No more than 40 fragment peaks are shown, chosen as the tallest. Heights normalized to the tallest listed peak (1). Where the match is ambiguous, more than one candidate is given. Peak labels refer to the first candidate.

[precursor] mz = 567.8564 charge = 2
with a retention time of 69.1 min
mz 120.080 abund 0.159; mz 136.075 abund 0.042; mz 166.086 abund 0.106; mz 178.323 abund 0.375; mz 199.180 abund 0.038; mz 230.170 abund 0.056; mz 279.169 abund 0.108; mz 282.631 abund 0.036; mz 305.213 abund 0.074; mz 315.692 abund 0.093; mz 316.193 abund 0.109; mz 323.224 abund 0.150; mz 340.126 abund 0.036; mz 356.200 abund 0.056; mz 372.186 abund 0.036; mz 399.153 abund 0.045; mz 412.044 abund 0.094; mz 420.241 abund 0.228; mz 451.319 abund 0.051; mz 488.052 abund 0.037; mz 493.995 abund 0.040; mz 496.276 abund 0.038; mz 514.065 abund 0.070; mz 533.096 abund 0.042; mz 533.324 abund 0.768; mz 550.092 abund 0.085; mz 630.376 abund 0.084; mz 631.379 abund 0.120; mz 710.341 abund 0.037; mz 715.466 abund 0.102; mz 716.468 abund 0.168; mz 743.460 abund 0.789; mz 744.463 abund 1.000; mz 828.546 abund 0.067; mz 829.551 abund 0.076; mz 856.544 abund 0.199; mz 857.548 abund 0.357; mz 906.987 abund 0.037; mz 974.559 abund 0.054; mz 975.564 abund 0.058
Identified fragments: 166.086 is y1, 279.169 is y2, 420.241 is b1, 533.324 is b2, 630.376 is b3, 743.460 is b4, 856.544 is b5, 715.466 is a4, 828.546 is a5, 120.080 is F immonium, 305.213 is cleaved tag
Call: (+304.21)-DLPLLLF (firm, 99%)
Modifications: a TMTpro tag on the N-terminus
Calculated mass: 1133.7021 Da
Matched intensity: 44%
Protein's organism: Homo sapiens
Precursor neutral mass: 1133.698 Da
Peptide ends: one end was not made by the enzyme

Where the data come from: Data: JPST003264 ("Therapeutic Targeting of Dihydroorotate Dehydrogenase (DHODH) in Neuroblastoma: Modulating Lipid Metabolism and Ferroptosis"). The sample is from Homo sapiens. Sample details: strain: SK-N-BE(2)C; material: cells; medium: DMEM with 10% fetal bovine serum; mixed conditions: Regorafenib vs DMSO vehicle, DHODH shRNA knockdown vs LacZ control; fraction: fraction 7. Proteins were digested with trypsin. How were the spectra acquired? On Orbitrap Fusion Lumos, using HCD.